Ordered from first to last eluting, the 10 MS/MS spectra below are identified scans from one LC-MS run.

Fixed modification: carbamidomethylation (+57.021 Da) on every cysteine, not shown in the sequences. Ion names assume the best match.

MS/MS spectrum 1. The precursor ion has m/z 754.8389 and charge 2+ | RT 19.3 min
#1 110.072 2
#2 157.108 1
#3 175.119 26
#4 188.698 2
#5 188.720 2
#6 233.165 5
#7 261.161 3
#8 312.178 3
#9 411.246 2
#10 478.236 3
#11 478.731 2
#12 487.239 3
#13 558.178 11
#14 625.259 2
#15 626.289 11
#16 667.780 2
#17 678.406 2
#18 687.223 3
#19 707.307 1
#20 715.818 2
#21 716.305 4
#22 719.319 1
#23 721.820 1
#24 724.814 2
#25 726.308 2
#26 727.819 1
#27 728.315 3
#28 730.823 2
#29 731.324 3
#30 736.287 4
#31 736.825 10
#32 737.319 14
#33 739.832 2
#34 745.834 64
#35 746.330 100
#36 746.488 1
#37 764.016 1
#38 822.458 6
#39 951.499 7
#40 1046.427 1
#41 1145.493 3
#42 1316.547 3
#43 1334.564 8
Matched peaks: imm(H) 110.072, y1-H2O 157.108, y1 175.119, y2 312.178, y3 411.246, b4 558.178, y11++ 626.289, b12++ 667.780, y6 678.406, b5 687.223, precursor-H2O++ 745.834, precursor-NH3++ 746.330, y8 822.458, y9 951.499, b12-H2O 1316.547, b12 1334.564
Interpretation: QEYDESGPGIVHR, carrying a sodium ion in place of a proton (+21.982 Da) at an undetermined site
ID confidence: high
Also possible: none found

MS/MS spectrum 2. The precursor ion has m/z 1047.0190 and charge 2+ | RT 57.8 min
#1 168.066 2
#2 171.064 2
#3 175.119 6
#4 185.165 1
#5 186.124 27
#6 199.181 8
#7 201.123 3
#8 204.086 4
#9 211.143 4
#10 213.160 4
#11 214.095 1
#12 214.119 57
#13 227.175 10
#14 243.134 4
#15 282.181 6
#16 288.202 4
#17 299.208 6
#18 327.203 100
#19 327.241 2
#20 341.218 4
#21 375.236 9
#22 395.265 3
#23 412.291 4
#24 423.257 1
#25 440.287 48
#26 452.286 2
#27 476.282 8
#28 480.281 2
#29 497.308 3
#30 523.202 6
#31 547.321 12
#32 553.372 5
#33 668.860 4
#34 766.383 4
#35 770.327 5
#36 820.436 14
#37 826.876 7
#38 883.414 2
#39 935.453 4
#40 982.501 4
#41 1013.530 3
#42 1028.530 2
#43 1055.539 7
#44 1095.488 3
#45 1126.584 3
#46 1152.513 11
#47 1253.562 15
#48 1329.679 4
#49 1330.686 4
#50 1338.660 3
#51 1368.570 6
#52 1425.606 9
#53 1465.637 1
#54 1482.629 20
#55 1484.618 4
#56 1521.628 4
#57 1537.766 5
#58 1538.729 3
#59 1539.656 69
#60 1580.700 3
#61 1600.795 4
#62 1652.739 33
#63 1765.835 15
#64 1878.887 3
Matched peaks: y1 175.119, internal VI-CO 185.165, a2 186.124, internal II-CO 199.181, internal SL 201.123, internal VI 213.160, b2 214.119, internal II 227.175, y2 288.202, a3 299.208, b3 327.203, internal IIGG 341.218, y3 375.236, a4 412.291, b4-NH3 423.257, b4 440.287, y4 476.282, y5 547.321, b5 553.372, y15++ 770.327, y7 820.436, y16++ 826.876, y17++ 883.414, y8 935.453, y9 1095.488, y10 1152.513, y11 1253.562, y13 1425.606, y14 1482.629, y15-H2O 1521.628, y15 1539.656, y16 1652.739, y17 1765.835, y18 1878.887
Interpretation: NVIIIGGGDTGCDCIATSLR selected as M+1
ID confidence: very high
Also possible: none found
Order not fixed by the main ion series: N1-V2, G8-D9, C14-I15

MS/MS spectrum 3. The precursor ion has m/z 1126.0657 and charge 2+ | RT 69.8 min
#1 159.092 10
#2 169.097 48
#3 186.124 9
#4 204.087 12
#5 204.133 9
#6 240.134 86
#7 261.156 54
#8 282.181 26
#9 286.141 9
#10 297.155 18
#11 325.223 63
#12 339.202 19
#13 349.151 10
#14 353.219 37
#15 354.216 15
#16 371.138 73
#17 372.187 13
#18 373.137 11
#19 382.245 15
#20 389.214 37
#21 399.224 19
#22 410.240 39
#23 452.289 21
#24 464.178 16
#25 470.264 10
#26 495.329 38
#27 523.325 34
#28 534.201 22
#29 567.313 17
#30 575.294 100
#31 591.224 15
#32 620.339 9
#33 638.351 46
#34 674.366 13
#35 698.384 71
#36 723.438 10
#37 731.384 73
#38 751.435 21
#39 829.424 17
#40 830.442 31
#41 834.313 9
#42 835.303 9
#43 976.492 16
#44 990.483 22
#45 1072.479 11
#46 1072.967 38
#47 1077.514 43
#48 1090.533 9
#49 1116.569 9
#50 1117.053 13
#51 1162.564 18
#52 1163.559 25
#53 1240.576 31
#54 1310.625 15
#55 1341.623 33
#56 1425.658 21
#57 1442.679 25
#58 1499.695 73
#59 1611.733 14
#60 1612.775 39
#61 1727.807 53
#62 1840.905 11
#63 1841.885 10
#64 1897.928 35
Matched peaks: imm(W) 159.092, b2 169.097, y2-H2O 186.124, y2 204.133, b3 240.134, y3 261.156, internal PAI 282.181, internal GID 286.141, a4 325.223, internal PAIG 339.202, b4 353.219, y4-NH3 372.187, a5 382.245, y4 389.214, internal IGID 399.224, b5 410.240, internal PAIGI 452.289, a6 495.329, b6 523.325, internal PAIGID 567.313, y5 575.294, b7-H2O 620.339, b7 638.351, y6 674.366, a8 723.438, y7 731.384, b8 751.435, y9 990.483, y10 1077.514, precursor-H2O++ 1116.569, precursor-NH3++ 1117.053, y11 1240.576, y12 1341.623, y13-NH3 1425.658, y13 1442.679, y14 1499.695, y15 1612.775, y16 1727.807, y17 1840.905, y18 1897.928
Interpretation: APAIGIDLGTTYSCVGVWQGGK selected as M+1
ID confidence: very high
Also possible: none found
Order not fixed by the main ion series: A1-P2, C14-V15, G21-K22

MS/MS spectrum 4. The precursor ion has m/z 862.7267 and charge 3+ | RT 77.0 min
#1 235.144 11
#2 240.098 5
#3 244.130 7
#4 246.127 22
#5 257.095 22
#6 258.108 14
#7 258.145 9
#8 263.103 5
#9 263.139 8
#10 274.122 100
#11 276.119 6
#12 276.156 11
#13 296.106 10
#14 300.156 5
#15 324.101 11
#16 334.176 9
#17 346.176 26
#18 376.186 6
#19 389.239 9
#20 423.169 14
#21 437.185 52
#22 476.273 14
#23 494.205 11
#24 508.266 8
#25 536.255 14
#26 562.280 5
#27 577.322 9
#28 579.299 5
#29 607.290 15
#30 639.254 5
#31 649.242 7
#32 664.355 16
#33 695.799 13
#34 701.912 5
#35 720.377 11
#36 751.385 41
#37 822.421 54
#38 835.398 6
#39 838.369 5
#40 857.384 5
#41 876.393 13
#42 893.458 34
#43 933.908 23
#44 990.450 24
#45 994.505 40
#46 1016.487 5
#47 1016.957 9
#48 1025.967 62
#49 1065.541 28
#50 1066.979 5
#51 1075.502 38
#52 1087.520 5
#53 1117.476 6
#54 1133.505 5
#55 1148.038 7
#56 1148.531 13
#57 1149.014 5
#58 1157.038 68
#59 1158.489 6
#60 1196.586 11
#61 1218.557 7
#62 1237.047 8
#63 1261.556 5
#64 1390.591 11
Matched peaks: internal YV-CO 235.144, internal QE-H2O 240.098, internal ATA 244.130, a2 246.127, internal QE 258.108, y2-H2O 258.145, internal DF 263.103, internal YV 263.139, b2 274.122, internal SST 276.119, y2 276.156, internal CY-CO 296.106, internal ALD 300.156, internal CY 324.101, internal YVA 334.176, internal LDF 376.186, y3 389.239, internal CYV 423.169, b3 437.185, y4 476.273, internal CYVA 494.205, b4 536.255, y5 577.322, a5 579.299, b5 607.290, y6 664.355, b6 720.377, y7 751.385, y8 822.421, b7 835.398, y16++ 876.393, y9 893.458, y17++ 933.908, y18++ 990.450, y10 994.505, y19-H2O++ 1016.957, y19++ 1025.967, y11 1065.541, y20-NH3++ 1066.979, y20++ 1075.502, b9 1133.505, y21-H2O++ 1148.038, y21-NH3++ 1148.531, y21++ 1157.038, y12 1196.586, y22++ 1237.047, b10 1261.556, b11 1390.591
Interpretation: LCYVALDFEQEMATAASSTSLEK with a sodium ion in place of a proton (+21.982 Da); the site is not settled
ID confidence: high
Also possible: none found

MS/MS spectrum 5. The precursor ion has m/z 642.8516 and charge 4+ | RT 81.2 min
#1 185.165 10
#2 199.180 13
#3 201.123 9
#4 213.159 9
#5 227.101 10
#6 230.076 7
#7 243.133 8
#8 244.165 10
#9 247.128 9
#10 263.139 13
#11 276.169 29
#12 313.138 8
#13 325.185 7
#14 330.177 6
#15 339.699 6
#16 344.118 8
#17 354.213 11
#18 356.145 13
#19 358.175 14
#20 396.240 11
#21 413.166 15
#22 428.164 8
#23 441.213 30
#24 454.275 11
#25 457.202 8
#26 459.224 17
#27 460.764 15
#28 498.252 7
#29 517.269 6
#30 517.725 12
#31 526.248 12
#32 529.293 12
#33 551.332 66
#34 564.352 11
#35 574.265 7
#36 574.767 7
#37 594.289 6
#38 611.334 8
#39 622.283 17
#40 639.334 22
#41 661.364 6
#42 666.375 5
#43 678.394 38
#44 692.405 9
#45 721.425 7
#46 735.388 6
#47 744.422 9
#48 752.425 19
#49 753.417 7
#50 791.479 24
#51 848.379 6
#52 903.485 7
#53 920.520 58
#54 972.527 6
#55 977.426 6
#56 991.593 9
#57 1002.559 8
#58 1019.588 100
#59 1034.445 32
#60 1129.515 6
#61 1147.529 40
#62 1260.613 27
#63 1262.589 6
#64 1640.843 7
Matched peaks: internal PLN 325.185, b7++ 339.699, b4 354.213, internal PEE 356.145, internal PPY 358.175, b8++ 396.240, internal PEEG 413.166, internal PPYT 459.224, b9++ 460.764, internal PEEGL 526.248, b6 564.352, internal PPYTY 622.283, internal PEEGLL 639.334, b7-NH3 661.364, b7 678.394, b8 791.479, b9-NH3 903.485, b9 920.520, a10 991.593, b10-NH3 1002.559, b10 1019.588
Interpretation: KGPAPLNLEVPPYTYPEEGLLIVG selected as M+2
ID confidence: high
Also possible: none found
Order not fixed by the main ion series: K1-A4, P5-L6, P11-G24

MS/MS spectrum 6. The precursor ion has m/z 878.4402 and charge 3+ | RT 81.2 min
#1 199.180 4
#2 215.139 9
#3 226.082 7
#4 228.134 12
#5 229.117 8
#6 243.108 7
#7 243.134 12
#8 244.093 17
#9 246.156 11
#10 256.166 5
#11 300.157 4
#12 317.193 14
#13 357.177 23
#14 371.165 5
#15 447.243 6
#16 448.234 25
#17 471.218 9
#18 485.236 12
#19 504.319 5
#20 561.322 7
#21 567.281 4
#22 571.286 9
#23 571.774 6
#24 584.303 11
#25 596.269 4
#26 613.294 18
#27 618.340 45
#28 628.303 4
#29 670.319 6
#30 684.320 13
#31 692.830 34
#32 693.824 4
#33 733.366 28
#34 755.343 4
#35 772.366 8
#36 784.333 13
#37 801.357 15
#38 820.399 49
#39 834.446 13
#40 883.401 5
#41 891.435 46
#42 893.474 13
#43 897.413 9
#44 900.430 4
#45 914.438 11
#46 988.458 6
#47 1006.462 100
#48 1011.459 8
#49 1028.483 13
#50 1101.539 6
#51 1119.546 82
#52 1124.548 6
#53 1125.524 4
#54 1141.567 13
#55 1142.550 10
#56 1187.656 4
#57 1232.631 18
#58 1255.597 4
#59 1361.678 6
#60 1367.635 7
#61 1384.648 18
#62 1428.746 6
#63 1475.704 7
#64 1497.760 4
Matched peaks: a2 215.139, internal EN-H2O 226.082, internal LN 228.134, internal ID 229.117, internal NQ 243.108, b2 243.134, internal EN 244.093, y2 246.156, internal IDA 300.157, y3 317.193, b3 357.177, internal NQQ 371.165, y4 448.234, internal NLNE 471.218, b4 485.236, y5 561.322, b5-NH3 596.269, b5 613.294, y6 618.340, b6 670.319, y7 733.366, y8 820.399, y9 891.435, y10-H2O 988.458, y10 1006.462, y11-H2O 1101.539, y11 1119.546, y12 1232.631, y13 1361.678, y14 1475.704
Interpretation: IENQQGM(ox)LNLNEIIDASDGIMAAR selected as M+1
ID confidence: high
Also possible: none found
Order not fixed by the main ion series: I1-E2, M7-L10, A23-R24

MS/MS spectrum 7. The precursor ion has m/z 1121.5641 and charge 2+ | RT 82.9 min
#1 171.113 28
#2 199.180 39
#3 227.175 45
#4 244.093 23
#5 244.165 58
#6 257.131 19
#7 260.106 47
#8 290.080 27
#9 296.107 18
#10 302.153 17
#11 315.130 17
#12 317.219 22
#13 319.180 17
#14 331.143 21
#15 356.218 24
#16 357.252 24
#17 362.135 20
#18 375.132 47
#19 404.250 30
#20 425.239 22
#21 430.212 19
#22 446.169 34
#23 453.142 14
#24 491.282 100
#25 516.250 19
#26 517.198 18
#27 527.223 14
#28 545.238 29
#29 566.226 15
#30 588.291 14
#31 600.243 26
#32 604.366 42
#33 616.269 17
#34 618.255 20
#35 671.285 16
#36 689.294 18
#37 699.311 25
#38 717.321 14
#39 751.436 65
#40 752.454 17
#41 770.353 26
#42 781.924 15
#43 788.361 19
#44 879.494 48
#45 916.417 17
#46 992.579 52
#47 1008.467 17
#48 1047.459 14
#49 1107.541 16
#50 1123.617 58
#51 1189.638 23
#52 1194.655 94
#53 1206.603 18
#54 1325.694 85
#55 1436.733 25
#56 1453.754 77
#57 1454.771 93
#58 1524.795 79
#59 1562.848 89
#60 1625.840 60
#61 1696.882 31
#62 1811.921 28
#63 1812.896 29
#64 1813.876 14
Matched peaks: b2 171.113, internal QD 244.093, internal MQ 260.106, b3 302.153, internal QDA 315.130, y3 317.219, internal AMQ 331.143, internal MQD 375.132, y4 404.250, b4 430.212, internal AMQD 446.169, y5 491.282, b5-H2O 527.223, b5 545.238, y6 604.366, b7-H2O 699.311, b7 717.321, y7 751.436, b8-H2O 770.353, b8 788.361, y8 879.494, b9 916.417, y9 992.579, b10 1047.459, y10 1123.617, y11 1194.655, y12 1325.694, y13-NH3 1436.733, y13 1453.754, y14 1524.795, y15 1625.840, y16 1696.882
Interpretation: VAMQDATAQMAMLQFISSGLK selected as M+1
ID confidence: very high
Also possible: none found
Order not fixed by the main ion series: V1-A2, G19-K21

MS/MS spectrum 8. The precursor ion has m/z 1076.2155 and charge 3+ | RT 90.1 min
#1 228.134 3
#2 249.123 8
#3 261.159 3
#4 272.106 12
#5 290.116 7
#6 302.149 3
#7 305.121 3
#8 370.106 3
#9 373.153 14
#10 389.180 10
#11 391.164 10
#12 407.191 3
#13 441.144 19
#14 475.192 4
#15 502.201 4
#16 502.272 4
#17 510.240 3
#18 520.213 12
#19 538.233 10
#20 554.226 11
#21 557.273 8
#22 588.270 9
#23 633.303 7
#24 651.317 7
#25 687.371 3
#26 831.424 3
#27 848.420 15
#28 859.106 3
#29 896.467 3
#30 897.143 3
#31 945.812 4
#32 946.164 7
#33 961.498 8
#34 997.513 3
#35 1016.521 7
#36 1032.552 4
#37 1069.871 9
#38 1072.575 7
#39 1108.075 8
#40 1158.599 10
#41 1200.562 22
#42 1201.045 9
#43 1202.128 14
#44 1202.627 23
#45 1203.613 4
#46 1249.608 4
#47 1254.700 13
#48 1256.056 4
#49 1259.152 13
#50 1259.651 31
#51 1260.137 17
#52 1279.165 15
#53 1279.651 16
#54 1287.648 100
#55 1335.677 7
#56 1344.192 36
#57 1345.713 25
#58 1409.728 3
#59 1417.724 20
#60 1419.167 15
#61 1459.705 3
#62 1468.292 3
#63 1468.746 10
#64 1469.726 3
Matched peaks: internal TF 249.123, internal FI 261.159, b3-H2O 272.106, b3 290.116, b4-H2O 373.153, b4 391.164, internal SATF 407.191, a5 510.240, b5-H2O 520.213, b5 538.233, b6-H2O 633.303, b6 651.317, precursor-NH3+++ 1069.871, y17++ 1072.575, y18++ 1108.075, y19++ 1158.599, y20++ 1202.128, y20++ iso1 1202.627, y21++ 1259.152, y21++ iso1 1259.651, y22-NH3++ 1279.165, y22++ 1287.648, y23-NH3++ 1335.677, y23++ 1344.192, y24++ 1417.724
Interpretation: MSATFIGNSTAIQELFKRISEQFTAMFR selected as M+2
ID confidence: high
Also possible: none found
Order not fixed by the main ion series: M1-A3, I12-R28

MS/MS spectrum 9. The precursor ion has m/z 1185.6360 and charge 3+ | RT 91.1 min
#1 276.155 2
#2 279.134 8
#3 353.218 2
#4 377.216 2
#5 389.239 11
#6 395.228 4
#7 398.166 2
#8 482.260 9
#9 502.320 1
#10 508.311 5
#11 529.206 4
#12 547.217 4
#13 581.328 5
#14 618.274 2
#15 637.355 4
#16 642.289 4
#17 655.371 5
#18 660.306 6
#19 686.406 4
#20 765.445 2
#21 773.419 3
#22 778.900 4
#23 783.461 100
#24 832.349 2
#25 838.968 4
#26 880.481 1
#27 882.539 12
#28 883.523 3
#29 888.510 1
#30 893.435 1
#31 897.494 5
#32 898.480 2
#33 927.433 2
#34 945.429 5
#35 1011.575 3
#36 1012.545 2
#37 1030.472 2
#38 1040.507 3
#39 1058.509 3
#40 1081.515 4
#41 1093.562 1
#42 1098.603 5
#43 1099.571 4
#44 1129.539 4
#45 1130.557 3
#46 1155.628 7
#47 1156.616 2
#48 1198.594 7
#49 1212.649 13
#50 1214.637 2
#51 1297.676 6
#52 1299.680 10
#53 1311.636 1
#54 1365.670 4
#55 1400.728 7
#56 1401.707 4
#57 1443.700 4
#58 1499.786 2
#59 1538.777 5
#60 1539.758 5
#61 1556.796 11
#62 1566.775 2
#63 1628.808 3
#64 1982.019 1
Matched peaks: y2 276.155, y3 389.239, internal PPSI 395.228, b4-H2O 398.166, y4 502.320, internal PPSIL 508.311, b5-H2O 529.206, b5 547.217, internal PPSILE 637.355, b6-H2O 642.289, b6 660.306, y6 686.406, y7-H2O 765.445, y7 783.461, y8 882.539, y18-NH3++ 898.480, b9-NH3 927.433, y9 1011.575, b10-NH3 1040.507, y10 1098.603, y11 1155.628, b12-NH3 1198.594, y12 1212.649, y13 1299.680, y14 1400.728, y15 1499.786, b15-NH3 1538.777
Interpretation: EASQMLNGLLASLNLP(ox)AAIEVTSGGSEVPPSILEK selected as M+3
ID confidence: high
Also possible: none found
Order not fixed by the main ion series: E1-M5, N7-E20, P30-S31, E34-K35

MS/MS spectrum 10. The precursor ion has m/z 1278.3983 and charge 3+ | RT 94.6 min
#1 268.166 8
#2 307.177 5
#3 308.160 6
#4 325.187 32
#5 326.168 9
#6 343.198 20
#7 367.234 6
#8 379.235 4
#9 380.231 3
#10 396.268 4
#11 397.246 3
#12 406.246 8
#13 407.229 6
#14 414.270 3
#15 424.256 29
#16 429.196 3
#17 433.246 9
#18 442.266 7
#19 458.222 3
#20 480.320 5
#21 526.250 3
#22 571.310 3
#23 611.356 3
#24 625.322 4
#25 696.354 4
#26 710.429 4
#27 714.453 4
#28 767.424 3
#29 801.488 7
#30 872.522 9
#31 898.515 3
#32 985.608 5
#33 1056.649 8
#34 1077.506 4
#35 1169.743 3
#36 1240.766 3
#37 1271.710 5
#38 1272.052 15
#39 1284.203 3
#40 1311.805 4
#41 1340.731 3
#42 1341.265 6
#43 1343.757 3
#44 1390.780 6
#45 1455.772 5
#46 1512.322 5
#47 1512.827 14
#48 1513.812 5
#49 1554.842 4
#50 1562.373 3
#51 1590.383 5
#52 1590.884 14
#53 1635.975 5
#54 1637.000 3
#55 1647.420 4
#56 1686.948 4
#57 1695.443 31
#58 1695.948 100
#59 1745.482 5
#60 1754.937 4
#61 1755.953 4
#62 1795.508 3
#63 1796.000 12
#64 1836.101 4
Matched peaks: internal PIG 268.166, b3-H2O 325.187, b3-NH3 326.168, b3 343.198, internal VPIG 367.234, a4 414.270, b4-H2O 424.256, b4 442.266, internal PIGVL 480.320, internal PIGVLM 611.356, y7 714.453, y8 801.488, y9 872.522, y10 985.608, y11 1056.649, y12 1169.743, y13 1240.766, precursor-H2O+++ 1272.052, y14 1311.805, y26++ 1341.265, y27++ 1390.780, y29++ 1512.827, y30++ 1562.373, y31++ 1590.884, y32++ 1647.420, y33-H2O++ 1686.948, y33++ 1695.948, y34++ 1745.482, y35++ 1796.000
Interpretation: QITVPIGVLMVIFESRPDSLPQ(deam)VAALAIASGNGLLLK selected as M+1
ID confidence: high
Also possible: none found
Order not fixed by the main ion series: Q1-I2, L9-M10, I12-V23, G31-K37

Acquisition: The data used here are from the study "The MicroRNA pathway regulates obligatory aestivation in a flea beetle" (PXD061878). Sample: Psylliodes chrysocephalus. The study asks whether the microRNA pathway regulates obligatory summer dormancy (aestivation) in the cabbage stem flea beetle. Female adults fed dsRNA against Dicer-1 and Drosha, or control dsRNA against GFP, were sampled before aestivation (5 days) and during aestivation (15 days), with controls also at 30 days. Whole-body proteomes were compared by label-free quantification. The sample: material: whole body, adult females (pool of 4). The proteins had been digested by trypsin. Recorded with HCD fragmentation (instrument: Q Exactive).